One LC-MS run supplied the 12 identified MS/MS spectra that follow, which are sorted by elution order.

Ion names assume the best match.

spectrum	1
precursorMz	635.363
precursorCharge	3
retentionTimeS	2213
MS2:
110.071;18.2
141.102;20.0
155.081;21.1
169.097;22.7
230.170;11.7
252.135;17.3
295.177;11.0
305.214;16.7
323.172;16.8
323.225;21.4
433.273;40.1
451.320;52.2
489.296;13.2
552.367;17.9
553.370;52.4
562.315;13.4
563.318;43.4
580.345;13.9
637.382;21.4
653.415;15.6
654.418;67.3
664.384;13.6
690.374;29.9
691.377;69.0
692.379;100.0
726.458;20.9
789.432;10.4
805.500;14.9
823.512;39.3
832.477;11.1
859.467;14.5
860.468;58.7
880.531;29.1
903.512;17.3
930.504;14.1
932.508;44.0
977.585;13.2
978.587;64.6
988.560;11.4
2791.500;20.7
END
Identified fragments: y1 +K[TMTpro] 451.320, y2 +T 552.367, y3 +T 653.415, b1 +[TMTpro]-Q 433.273, b2 +E 562.315, b3 +Q 690.374, whole tag 305.214
Suggested sequence: [TMTpro]-QEQPAAPGPATTK[TMTpro] 99%

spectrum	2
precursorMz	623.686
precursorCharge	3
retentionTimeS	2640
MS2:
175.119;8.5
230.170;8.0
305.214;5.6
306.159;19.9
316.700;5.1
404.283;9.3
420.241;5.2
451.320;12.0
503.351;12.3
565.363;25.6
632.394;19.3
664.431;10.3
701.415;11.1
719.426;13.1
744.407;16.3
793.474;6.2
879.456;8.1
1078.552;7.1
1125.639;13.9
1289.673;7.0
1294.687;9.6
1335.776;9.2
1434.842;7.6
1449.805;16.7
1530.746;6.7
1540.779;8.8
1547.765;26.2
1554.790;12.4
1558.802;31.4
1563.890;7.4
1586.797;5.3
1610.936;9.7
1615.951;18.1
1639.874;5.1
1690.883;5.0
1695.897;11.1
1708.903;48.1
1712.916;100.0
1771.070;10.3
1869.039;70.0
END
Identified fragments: y1 +R 175.119, y2 +M 306.159, y6 744.407, y10 1449.805, b1 +[TMTpro]-D 420.241, b5 1125.639, b7 +PI 1335.776, b8 +V 1434.842, b9 +E 1563.890, precursor 1869.039, whole tag 305.214
Suggested sequence: [TMTpro]-DGSK[TMTpro]EPIVEMR 99%

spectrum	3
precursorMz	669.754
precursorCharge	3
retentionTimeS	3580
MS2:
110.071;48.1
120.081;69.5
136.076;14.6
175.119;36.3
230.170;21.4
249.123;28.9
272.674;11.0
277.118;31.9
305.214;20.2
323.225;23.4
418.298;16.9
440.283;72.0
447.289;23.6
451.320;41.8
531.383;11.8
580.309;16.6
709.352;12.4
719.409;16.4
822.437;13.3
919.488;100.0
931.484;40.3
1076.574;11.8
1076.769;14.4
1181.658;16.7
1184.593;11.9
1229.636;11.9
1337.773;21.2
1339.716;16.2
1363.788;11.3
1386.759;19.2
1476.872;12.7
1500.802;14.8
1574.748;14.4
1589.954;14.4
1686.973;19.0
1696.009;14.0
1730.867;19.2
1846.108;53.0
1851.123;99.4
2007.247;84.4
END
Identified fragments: y1 +R 175.119, y9 931.484, y10 +K[TMTpro] 1363.788, y11 +I 1476.872, y12 +I 1589.954, b1 +[TMTpro]-L 418.298, b2 +I 531.383, b4 +IK[TMTpro] 1076.769, precursor 2007.247, whole tag 305.214
Suggested sequence: [TMTpro]-LIIK[TMTpro]PASEGTTLR 90%

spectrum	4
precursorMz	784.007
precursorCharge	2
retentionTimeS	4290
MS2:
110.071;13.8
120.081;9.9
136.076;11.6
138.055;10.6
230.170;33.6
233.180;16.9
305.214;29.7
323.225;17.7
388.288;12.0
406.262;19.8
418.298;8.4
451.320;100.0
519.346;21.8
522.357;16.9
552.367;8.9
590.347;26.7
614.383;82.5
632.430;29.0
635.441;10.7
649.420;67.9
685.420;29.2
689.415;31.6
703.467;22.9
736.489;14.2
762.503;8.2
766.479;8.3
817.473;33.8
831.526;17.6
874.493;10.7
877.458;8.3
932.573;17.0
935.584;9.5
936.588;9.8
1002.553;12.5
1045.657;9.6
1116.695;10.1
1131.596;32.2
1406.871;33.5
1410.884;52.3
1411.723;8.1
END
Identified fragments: y1 +K[TMTpro] 451.320, y2 +A 522.357, y3 +L 635.441, y4 +T 736.489, y6 +AQ 935.584, b1 +[TMTpro]-T 406.262, b2 +L 519.346, b3 +L 632.430, b4 +A 703.467, b5 +Q 831.526, b6 +T 932.573, b7 +L 1045.657, b8 +A 1116.695, whole tag 305.214, y6 isotope 936.588
Suggested sequence: [TMTpro]-TLLAQTLAK[TMTpro] 99%

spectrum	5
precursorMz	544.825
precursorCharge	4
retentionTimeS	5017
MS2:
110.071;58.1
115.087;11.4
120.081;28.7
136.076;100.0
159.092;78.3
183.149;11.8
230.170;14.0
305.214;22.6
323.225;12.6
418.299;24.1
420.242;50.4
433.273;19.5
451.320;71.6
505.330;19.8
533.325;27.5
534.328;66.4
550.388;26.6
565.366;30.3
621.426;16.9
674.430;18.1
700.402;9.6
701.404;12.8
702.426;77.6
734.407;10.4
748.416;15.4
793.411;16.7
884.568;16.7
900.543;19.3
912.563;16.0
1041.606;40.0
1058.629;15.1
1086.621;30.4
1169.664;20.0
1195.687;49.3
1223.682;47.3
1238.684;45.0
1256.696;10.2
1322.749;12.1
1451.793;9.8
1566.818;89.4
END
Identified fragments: y1 +K[TMTpro] 451.320, y2 +V 550.388, y3 +A 621.426, b1 +[TMTpro]-L 418.299, b2 +F 565.366, b3 +H 702.426, b5 +PL 912.563, b6 +E 1041.606, b7 +Q 1169.664, b8 +S 1256.696, b8-H2O 1238.684, a3 674.430, a5 884.568, imm(H) 110.071, imm(F) 120.081, imm(W) 159.092, whole tag 305.214
Suggested sequence: [TMTpro]-LFHPLEQSIWAVK[TMTpro] 99%

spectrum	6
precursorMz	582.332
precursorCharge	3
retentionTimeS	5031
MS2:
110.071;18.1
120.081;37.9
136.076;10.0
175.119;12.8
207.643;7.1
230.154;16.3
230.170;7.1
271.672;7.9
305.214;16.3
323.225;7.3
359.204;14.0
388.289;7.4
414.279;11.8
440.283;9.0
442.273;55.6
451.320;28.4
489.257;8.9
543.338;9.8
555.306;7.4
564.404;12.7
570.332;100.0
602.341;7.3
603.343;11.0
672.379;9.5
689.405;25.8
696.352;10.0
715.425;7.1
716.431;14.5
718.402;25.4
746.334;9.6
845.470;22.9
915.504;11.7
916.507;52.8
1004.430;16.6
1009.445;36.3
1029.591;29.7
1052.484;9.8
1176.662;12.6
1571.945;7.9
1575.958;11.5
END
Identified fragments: y1 +R 175.119, y3 +QW 489.257, y4 +L 602.341, y5 +I 715.425, y7 +AE 915.504, b1 +[TMTpro]-H 442.273, b2 +Q 570.332, b3++ +F 359.204, a1 414.279, a3 689.405, imm(H) 110.071, imm(F) 120.081, whole tag 305.214
Suggested sequence: [TMTpro]-HQFLAEILQWR 99%

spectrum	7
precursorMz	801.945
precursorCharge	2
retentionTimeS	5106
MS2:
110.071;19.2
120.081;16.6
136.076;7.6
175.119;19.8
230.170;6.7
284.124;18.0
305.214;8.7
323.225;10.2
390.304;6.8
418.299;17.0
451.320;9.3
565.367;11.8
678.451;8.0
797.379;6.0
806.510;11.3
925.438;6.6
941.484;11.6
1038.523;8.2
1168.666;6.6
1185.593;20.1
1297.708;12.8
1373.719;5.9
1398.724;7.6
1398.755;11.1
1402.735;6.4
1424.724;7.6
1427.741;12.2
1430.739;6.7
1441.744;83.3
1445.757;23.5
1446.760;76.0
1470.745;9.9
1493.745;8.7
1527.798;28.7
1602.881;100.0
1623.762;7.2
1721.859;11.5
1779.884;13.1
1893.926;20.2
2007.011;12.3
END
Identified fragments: y1 +R 175.119, y7 797.379, y8 +Q 925.438, y9 +L 1038.523, y10 +F 1185.593, b1 +[TMTpro]-L 418.299, b2 +F 565.367, b3 +L 678.451, b4 +Q 806.510, a1 390.304, precursor 1602.881, imm(F) 120.081, whole tag 305.214
Suggested sequence: [TMTpro]-LFLQFTTGTDR 99%

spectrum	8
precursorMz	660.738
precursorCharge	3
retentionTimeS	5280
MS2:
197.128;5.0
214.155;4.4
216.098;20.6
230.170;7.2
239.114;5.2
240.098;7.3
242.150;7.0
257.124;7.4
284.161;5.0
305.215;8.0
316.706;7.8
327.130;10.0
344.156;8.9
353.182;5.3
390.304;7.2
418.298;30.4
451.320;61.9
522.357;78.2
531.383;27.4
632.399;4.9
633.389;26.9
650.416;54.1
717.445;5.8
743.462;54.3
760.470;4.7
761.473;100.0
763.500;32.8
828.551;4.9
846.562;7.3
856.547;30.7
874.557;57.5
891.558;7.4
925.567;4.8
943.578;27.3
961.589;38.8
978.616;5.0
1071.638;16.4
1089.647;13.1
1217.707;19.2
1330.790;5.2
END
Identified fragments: y1 +K[TMTpro] 451.320, y2 +A 522.357, y3 +Q 650.416, y4 +L 763.500, y5 +Q 891.558, b1 +[TMTpro]-I 418.298, b2 +I 531.383, b4 +ET 761.473, b5 +L 874.557, b6 +S 961.589, b7 +Q 1089.647, b8 +Q 1217.707, b9 +L 1330.790, y3-NH3 633.389, b4-H2O 743.462, b5-H2O 856.547, b6-H2O 943.578, b7-H2O 1071.638, a1 390.304, a5 846.562, internal-QL-CO 214.155, internal-SQ 216.098, internal-QL 242.150, internal-QQ 257.124, internal-SQQ 344.156, whole tag 305.215
Suggested sequence: [TMTpro]-IIETLSQQLQAK[TMTpro] 99%

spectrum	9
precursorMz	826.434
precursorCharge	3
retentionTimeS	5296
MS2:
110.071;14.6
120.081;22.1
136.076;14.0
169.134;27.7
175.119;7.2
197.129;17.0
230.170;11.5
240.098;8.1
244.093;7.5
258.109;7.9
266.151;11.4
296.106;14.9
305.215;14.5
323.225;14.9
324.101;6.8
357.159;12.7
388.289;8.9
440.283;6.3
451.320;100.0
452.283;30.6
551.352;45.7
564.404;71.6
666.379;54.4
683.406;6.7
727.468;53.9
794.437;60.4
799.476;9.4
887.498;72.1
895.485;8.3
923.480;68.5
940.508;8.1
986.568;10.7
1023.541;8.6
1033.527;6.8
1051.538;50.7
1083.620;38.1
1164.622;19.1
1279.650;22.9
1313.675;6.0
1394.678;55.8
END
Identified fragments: y1 +K[TMTpro] 451.320, y2 +L 564.404, y3 +Y 727.468, y4 +C[Carbamidomethyl] 887.498, y5 +V 986.568, y6 +P 1083.620, y8 +DD 1313.675, b1 +[TMTpro]-F 452.283, b2 +V 551.352, b3 +D 666.379, b4 +Q 794.437, b5 +E 923.480, b6 +Q 1051.538, b7 +L 1164.622, b8 +D 1279.650, b9 +D 1394.678, b6-H2O 1033.527, a5 895.485, a6 1023.541, internal-PV-CO 169.134, internal-PV 197.129, internal-QE-H2O 240.098, internal-DQ 244.093, internal-QE 258.109, internal-C[Carbamidomethyl]Y-CO 296.106, internal-C[Carbamidomethyl]Y 324.101, internal-PVC[Carbamidomethyl] 357.159, imm(F) 120.081, imm(Y) 136.076, whole tag 305.215
Suggested sequence: [TMTpro]-FVDQEQLDDPVC[Carbamidomethyl]YLK[TMTpro] 99%

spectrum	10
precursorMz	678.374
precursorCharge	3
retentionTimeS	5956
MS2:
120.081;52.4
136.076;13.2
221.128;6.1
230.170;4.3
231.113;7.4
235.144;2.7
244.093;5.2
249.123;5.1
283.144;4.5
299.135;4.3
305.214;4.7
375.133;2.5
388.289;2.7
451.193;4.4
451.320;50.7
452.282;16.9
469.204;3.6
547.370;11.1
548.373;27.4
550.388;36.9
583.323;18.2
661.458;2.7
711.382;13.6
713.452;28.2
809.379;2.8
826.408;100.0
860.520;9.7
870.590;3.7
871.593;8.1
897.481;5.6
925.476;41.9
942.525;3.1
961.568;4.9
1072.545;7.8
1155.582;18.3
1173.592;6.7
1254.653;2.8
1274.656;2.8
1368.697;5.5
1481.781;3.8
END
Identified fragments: y1 +K[TMTpro] 451.320, y2 +V 550.388, y3 +Y 713.452, y4 +F 860.520, y5 +T 961.568, b1 +[TMTpro]-F 452.282, b2 +M 583.323, b3 +Q 711.382, b4 +D 826.408, b5 +V 925.476, b6 +F 1072.545, b7 +T 1173.592, b4-NH3 809.379, b7-H2O 1155.582, a5 897.481, internal-FT-CO 221.128, internal-FT-H2O 231.113, internal-QD 244.093, internal-FT 249.123, internal-MQD 375.133, imm(F) 120.081, imm(Y) 136.076, whole tag 305.214
Suggested sequence: [TMTpro]-FMQDVFTFYVK[TMTpro] 99%

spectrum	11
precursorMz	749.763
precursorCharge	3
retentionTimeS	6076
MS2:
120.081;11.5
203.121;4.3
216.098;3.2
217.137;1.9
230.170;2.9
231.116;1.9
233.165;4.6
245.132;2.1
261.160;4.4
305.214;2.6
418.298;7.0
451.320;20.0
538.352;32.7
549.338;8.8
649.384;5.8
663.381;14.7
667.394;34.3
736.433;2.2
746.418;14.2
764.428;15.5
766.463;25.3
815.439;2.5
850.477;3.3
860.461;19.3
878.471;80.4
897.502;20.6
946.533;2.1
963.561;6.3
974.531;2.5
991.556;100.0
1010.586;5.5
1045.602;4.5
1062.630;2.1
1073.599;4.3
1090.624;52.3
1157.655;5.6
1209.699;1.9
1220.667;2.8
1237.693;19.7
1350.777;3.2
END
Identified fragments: y1 +K[TMTpro] 451.320, y2 +S 538.352, y3 +E 667.394, y4 +V 766.463, y5 +M 897.502, y6 +I 1010.586, y7 +F 1157.655, b1 +[TMTpro]-L 418.298, b2 +M 549.338, b3 +N 663.381, b4 +T 764.428, b5 +N 878.471, b6 +L 991.556, b7 +V 1090.624, b8 +F 1237.693, b9 +I 1350.777, y3-H2O 649.384, b4-H2O 746.418, b5-H2O 860.461, b6-NH3 974.531, b7-NH3 1073.599, b8-NH3 1220.667, a4 736.433, a5 850.477, a6 963.561, a7 1062.630, a8 1209.699, internal-MV-CO 203.121, internal-NT 216.098, internal-IM-CO 217.137, internal-MV 231.116, internal-FI-CO 233.165, internal-IM 245.132, internal-FI 261.160, imm(F) 120.081, whole tag 305.214
Suggested sequence: [TMTpro]-LMNTNLVFIMVESK[TMTpro] 99%

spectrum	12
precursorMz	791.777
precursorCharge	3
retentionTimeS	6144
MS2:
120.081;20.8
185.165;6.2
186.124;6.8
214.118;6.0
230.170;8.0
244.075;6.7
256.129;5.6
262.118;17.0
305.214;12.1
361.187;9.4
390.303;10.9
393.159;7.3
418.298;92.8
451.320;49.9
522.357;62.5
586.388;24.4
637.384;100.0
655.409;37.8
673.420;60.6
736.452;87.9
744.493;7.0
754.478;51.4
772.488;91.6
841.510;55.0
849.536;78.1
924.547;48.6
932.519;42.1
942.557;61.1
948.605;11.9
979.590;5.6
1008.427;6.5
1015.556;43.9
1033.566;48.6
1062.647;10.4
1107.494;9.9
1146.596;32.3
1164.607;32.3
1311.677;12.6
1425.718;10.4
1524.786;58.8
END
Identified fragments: y1 +K[TMTpro] 451.320, y2 +A 522.357, y3 +D 637.384, y4 +V 736.452, y5 +L 849.536, y6 +V 948.605, y7 +N 1062.647, b1 +[TMTpro]-I 418.298, b3 +PA 586.388, b4 +S 673.420, b5 +V 772.488, b6 +C[Carbamidomethyl] 932.519, b7 +T 1033.566, b8 +M 1164.607, b9 +F 1311.677, b10 +N 1425.718, b11 +V 1524.786, b4-H2O 655.409, b5-H2O 754.478, b7-H2O 1015.556, b8-H2O 1146.596, a1 390.303, a5 744.493, internal-NV-CO 186.124, internal-NV 214.118, internal-PAS 256.129, internal-FN 262.118, internal-FNV 361.187, internal-MFN 393.159, imm(F) 120.081, whole tag 305.214
Suggested sequence: [TMTpro]-IPASVC[Carbamidomethyl]TMFNVLVDAK[TMTpro] 99%

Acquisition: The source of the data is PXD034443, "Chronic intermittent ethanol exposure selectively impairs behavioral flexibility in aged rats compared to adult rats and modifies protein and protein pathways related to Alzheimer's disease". The sample material stems from Rattus norvegicus. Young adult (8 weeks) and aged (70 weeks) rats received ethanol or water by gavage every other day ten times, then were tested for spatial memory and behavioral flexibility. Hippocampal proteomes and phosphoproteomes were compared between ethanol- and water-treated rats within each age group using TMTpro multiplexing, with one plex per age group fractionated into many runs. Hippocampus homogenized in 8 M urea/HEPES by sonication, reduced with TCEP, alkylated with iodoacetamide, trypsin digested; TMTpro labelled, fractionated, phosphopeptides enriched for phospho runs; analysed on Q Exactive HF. Sample details: material: hippocampus; time: young adult (8 weeks old at start); tmt mix: ethanol gavage and water gavage rats; fraction: 21. Enzyme used for proteolysis: trypsin. Which instrument? Q Exactive HF.